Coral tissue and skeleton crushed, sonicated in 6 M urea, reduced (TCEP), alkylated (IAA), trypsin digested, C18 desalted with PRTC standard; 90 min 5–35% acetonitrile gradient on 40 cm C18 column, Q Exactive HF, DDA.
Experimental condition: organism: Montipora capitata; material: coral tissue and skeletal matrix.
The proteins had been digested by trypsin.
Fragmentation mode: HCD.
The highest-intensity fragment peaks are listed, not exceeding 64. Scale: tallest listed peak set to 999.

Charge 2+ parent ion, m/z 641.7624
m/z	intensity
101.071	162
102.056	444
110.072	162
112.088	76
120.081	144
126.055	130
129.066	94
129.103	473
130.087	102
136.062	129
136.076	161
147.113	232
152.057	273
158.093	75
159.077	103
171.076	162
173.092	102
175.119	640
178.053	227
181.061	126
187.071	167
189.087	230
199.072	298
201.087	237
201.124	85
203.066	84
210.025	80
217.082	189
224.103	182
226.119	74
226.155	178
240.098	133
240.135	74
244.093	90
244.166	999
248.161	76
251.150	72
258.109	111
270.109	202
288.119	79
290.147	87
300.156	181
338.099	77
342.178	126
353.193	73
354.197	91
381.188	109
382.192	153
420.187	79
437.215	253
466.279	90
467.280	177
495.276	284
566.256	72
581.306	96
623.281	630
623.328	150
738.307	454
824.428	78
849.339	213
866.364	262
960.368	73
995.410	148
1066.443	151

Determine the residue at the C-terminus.
R = arginine.

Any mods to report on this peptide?
No, nothing to report.

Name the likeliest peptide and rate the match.
ESAEQDGEFDR
Probability correct: 0.99

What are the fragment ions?
- y1 +R, 175.12
- y2 +D, 290.15
- y3 +F, 437.22
- y4 +E, 566.26
- y5 +G, 623.28
- y6 +D, 738.31
- y7 +Q, 866.36
- y8 +E, 995.41
- y9 +A, 1066.44
- b2 +ES, 217.08
- b3 +A, 288.12
- y1-NH3, 158.09
- y3-NH3, 420.19
- y7-NH3, 849.34
- b2-H2O, 199.07
- b3-H2O, 270.11
- a1, 102.06
- a2, 189.09
- Imm-Q, 101.07
- Imm-R-NH3, 112.09
- Imm-F, 120.08

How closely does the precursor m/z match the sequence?
The deviation from the calculated m/z of 641.7627 is -0.5 ppm.

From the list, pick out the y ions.
y1, y2, y3, y4, y5, y6, y7, y8 and y9.

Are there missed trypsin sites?
No missed sites.

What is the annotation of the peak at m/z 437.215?
For m/z 437.215, the assignment is y3: the last 3 residues (FDR), charge 1+.